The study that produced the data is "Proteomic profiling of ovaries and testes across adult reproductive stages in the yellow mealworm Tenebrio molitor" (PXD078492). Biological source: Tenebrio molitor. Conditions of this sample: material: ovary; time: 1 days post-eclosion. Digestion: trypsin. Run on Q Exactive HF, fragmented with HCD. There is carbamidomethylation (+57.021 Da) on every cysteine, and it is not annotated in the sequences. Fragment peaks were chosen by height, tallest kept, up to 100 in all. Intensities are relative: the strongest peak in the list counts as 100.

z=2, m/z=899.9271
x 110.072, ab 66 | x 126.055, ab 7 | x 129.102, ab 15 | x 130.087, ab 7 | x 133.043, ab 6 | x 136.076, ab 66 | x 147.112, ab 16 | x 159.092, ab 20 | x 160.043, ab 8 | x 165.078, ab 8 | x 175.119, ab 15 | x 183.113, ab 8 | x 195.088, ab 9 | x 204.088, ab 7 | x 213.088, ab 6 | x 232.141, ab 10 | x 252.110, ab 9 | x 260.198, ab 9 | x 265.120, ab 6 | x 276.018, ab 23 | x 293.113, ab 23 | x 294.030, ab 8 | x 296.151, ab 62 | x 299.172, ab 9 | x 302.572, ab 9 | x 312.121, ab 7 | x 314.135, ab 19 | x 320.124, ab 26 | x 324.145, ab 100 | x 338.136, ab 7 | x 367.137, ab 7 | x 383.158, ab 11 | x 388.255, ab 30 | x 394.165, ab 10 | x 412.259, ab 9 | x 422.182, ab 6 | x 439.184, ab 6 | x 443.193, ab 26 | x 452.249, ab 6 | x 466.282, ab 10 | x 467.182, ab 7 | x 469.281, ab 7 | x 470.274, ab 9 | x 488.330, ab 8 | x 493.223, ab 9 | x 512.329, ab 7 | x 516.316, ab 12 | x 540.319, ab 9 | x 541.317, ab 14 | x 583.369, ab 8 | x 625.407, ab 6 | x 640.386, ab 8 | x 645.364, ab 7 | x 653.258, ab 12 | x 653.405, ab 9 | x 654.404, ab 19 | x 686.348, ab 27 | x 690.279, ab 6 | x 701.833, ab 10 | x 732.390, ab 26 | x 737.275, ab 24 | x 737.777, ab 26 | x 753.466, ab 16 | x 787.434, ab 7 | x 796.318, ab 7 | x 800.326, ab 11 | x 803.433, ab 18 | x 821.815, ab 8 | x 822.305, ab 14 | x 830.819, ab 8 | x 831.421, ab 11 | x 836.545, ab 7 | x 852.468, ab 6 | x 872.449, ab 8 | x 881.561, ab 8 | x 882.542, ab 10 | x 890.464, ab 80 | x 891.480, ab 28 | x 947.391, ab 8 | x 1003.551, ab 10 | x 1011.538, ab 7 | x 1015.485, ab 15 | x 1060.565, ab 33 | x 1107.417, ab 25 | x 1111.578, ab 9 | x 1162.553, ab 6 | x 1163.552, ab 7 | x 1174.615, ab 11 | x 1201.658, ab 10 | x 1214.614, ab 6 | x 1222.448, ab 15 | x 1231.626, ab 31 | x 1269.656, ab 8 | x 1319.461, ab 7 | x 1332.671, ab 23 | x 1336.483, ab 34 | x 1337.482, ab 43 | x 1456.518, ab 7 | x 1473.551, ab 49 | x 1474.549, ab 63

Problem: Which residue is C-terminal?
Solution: Lysine (K)

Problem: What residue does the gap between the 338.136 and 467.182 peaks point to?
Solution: Gap 129.046: glutamate (E), residue mass 129.043.

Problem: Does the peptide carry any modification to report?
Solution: Modifications to report: none.

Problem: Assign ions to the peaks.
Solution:
  147.11 y(1) +K
  260.20 y(2) +L
  388.26 y(4) +GA
  516.32 y(5) +Q
  645.36 y(6) +E
  732.39 y(7) +S
  803.43 y(8) +A
  890.46 y(9) +S
  1003.55 y(10) +I
  1060.57 y(11) +G
  1174.62 y(12) +N
  1231.63 y(13) +G
  1332.67 y(14) +T
  338.14 b(3) +SSY
  467.18 b(4) +E
  796.32 b(8)
  129.10 y(1)-H2O
  130.09 y(1)-NH3
  872.45 y(9)-H2O
  1214.61 y(13)-NH3
  320.12 b(3)-H2O
  439.18 a(4)
  394.17 int. YET
  136.08 immonium Y

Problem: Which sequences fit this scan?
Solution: SSYETGNGISASEQGALK
Assignment confidence: 99%

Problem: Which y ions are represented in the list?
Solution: y1, y2, y4, y5, y6, y7, y8, y9, y10, y11, y12, y13 and y14.

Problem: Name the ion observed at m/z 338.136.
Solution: Assignment for m/z 338.136: b(3), i.e. the first 3 residues (SSY), charge 1+.

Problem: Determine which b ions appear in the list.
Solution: b3, b4 and b8.

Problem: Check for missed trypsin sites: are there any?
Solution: Count: 0.